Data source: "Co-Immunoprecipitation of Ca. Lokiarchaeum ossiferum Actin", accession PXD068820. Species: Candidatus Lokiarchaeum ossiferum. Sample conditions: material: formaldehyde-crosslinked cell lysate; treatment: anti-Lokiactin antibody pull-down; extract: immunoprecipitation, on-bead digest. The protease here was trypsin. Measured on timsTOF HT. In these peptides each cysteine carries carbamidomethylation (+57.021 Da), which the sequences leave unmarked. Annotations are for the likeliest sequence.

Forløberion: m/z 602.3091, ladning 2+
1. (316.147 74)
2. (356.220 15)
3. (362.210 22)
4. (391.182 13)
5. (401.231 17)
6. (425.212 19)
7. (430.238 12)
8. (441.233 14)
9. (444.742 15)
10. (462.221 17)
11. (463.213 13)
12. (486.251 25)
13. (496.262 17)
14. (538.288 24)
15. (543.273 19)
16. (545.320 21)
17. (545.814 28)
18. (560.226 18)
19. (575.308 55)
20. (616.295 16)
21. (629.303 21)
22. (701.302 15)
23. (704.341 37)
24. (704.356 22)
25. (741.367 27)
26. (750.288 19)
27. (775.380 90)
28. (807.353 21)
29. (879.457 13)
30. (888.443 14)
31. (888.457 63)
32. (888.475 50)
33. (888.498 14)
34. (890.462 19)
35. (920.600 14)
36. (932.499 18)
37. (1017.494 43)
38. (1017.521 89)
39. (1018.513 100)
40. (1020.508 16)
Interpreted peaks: 391.182 is y_3; 462.221 is y_4; 575.308 is y_5; 704.341 is y_6; 775.380 is y_7; 888.475 is y_8; 444.742 is y_8²⁺; 1017.521 is y_9; 316.147 is b_3; 629.303 is b_6
Putative IDs:
1) SVELAEIAEDK [99%]
Modified residues: none; Molecular formula: C51H86N12O21; Mass error: +0.5 ppm; Backbone bonds with an ion: 7 of 10; Protein: Tetratricopeptide repeat protein (NEF87_002794, A0ABY6HSM3); Observed mass: 1202.604 Da; Residues the ladder does not order: S1-V2, E9-K11